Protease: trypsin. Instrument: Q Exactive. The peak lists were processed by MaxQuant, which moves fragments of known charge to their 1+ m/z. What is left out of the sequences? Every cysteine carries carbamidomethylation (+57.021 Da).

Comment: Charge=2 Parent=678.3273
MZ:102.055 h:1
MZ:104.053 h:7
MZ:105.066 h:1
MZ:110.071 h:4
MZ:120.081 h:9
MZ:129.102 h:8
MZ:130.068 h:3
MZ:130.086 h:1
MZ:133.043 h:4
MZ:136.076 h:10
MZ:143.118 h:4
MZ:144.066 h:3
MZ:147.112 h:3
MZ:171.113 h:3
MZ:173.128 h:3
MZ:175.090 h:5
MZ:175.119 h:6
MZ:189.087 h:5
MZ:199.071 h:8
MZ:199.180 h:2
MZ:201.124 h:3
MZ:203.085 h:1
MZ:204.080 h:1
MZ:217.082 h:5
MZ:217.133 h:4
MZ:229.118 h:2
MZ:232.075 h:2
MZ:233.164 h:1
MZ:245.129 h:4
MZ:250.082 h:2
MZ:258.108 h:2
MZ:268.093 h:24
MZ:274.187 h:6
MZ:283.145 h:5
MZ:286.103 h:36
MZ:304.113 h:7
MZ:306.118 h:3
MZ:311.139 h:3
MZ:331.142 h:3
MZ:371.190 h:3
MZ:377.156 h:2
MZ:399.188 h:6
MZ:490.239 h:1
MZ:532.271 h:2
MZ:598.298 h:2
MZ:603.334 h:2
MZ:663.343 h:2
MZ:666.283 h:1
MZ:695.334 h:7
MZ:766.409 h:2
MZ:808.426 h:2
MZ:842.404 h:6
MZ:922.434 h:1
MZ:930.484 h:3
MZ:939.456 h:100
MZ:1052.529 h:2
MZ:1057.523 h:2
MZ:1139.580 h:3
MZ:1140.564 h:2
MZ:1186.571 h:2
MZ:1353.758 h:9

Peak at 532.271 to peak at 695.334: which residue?
For a gap of 163.063, the match is tyrosine (Y), with residue mass 163.063.

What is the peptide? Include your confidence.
{"DTSLPFYEEVR": "99%"}

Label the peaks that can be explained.
| m/z | ion |
|---|---|
| 102.055 | immonium E |
| 120.081 | immonium F |
| 136.076 | immonium Y |
| 173.128 | int SL-CO |
| 175.119 | y1 |
| 189.087 | a2 |
| 199.071 | b2-H2O |
| 201.124 | int SL |
| 217.082 | b2 |
| 217.133 | int PF-CO |
| 229.118 | int EV |
| 245.129 | int PF |
| 274.187 | y2 |
| 283.145 | int FY-CO |
| 286.103 | b3-H2O |
| 304.113 | b3 |
| 311.139 | int FY |
| 399.188 | b4-H2O |
| 532.271 | y4 |
| 695.334 | y5 |
| 842.404 | y6 |
| 922.434 | y7-NH3 |
| 939.456 | y7 |
| 1139.580 | y9 |

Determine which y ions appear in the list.
y1, y2, y4, y5, y6, y7 and y9.

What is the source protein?
Isochorismatase-like domain-containing protein (NEMVEDRAFT_v1g159424, A7RJ93), residues 175 to 185.

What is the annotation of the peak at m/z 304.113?
That's b3 at m/z 304.113, in other words the first 3 residues (DTS), charge 1+.